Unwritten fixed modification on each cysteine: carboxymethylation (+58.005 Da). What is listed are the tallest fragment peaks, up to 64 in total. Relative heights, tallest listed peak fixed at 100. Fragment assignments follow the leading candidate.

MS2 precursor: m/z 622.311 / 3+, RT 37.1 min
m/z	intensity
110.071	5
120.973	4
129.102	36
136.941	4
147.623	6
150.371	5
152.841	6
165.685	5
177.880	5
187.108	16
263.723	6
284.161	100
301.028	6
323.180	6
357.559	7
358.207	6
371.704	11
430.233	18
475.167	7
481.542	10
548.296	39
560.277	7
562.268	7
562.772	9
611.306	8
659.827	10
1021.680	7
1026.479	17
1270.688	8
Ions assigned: imm. H at 110.071; y1-H2O at 129.102; b6^2+ at 323.180; b7^2+ at 371.704; y4 at 430.233; b5 at 548.296; y11^2+ at 562.268; y11^2+ iso1 at 562.772; y10 at 1026.479
Best candidate: KGPQHPPPPSGPEEPGEK
Posterior probability: 0.90
PTMs: none
Elemental formula: C82H125N23O27
Theoretical neutral mass: 1863.9115 Da
Explained intensity: 39%
Protein match: Protein diaphanous homolog 3 (DIAPH3, Q9NSV4)
Protein's organism: Homo sapiens
Observed mass: 1863.911 Da

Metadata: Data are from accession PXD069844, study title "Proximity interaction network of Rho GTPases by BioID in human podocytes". Sample from Homo sapiens. Proteins were subjected to digestion with trypsin. Acquisition was done on Orbitrap Fusion.